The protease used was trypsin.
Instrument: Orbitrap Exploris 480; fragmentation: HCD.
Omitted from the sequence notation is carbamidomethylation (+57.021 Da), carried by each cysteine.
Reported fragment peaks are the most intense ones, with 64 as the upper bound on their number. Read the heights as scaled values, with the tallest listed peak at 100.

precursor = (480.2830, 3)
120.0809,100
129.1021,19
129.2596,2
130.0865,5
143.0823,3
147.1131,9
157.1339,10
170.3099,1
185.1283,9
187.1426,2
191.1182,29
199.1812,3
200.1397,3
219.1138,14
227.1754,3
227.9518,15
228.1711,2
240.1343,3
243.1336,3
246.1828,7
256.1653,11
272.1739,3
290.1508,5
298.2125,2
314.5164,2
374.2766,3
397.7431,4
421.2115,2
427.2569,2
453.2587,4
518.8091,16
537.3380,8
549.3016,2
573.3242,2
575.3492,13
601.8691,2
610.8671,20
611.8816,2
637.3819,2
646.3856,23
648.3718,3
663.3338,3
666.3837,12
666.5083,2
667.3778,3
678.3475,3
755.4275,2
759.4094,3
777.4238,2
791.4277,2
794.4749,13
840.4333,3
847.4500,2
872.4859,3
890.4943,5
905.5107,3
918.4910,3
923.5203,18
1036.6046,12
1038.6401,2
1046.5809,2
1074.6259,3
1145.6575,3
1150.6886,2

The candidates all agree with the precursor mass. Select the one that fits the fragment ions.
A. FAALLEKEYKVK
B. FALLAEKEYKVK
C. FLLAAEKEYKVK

Answer: A

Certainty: 0.99
Assignments:
F immonium	120.0809
a2	191.1182
y11(2+)	646.3856
y10(2+)	610.8671
y1-H2O	129.1021
y7	923.5203
y8(2+)	518.8091
b2	219.1138
y9(2+)	575.3492
y6	794.4749
y8	1036.6046
y5	666.3837
internal AAL	256.1653
internal AL-CO	157.1339
internal AL	185.1283
y1	147.1131
y4	537.3380
y2	246.1828
y1-NH3	130.0865
b3	290.1508
y6(2+)	397.7431
y7-H2O(2+)	453.2587
y5-H2O	648.3718
internal AA	143.0823
y3	374.2766
internal LE	243.1336
internal LL	227.1754
internal LL-CO	199.1812
y7-H2O	905.5107
internal ALLE	427.2569
internal ALL	298.2125
y2-H2O	228.1711
internal KEYK	549.3016
internal KEY	421.2115
y11-H2O(2+)	637.3819